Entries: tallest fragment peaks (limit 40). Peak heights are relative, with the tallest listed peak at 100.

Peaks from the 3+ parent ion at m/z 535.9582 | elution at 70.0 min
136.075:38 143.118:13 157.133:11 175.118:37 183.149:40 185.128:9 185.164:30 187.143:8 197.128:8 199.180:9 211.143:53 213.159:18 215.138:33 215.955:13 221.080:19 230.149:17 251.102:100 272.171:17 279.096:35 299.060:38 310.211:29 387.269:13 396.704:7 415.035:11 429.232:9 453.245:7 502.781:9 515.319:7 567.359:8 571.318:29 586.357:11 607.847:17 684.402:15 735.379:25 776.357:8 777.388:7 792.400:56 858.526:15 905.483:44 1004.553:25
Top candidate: DYLPLVLGPTAM[Dioxidation]RK (low)
Fragment ions: a2 (251.10), y7 (792.40), int. LP (211.14), y8 (905.48), int. LP-CO (183.15), imm Y (136.08), b2 (279.10), int. LV-CO (185.16), int. PLV (310.21), y6 (735.38), y9 (1004.55), int. LV (213.16), y11 2+ (607.85), y9 2+ (502.78), y8 2+ (453.25), y7 2+ (396.70)

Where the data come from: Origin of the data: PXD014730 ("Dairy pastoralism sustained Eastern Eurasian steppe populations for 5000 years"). Sample conditions: organism: Homo sapiens (ancient); material: dental calculus; extract: demineralized, SP3 protein extraction. Digestion of the proteins employed trypsin. Run on Q Exactive.